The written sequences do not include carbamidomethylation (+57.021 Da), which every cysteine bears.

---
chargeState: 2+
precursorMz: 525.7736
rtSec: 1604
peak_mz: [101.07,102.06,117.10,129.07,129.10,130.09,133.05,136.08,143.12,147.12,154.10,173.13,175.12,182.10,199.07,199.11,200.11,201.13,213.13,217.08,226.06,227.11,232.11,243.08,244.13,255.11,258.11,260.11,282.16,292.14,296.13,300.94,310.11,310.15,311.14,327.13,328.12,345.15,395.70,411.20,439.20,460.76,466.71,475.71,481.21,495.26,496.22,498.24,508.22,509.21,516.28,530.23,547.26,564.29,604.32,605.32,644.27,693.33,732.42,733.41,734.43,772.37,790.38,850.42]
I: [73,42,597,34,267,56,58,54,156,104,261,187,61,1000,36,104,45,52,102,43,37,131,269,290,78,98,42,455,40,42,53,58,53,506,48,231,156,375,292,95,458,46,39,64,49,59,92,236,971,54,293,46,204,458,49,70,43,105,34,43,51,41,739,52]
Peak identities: 147.12 = y1; 850.42 = y9; 201.13 = b2; 130.09 = y1-17; 173.13 = a2
First choice: SLSGGM[Oxidation]GIQGK [60%]; else another sequence or form [40%]

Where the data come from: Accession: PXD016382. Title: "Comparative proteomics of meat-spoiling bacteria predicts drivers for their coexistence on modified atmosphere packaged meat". Conditions of this sample: material: bacterial cells; medium: meat simulation medium; time: exponential growth phase. Proteolysis was carried out with trypsin. The instrument was Q Exactive HF-X, and the fragmentation method was HCD.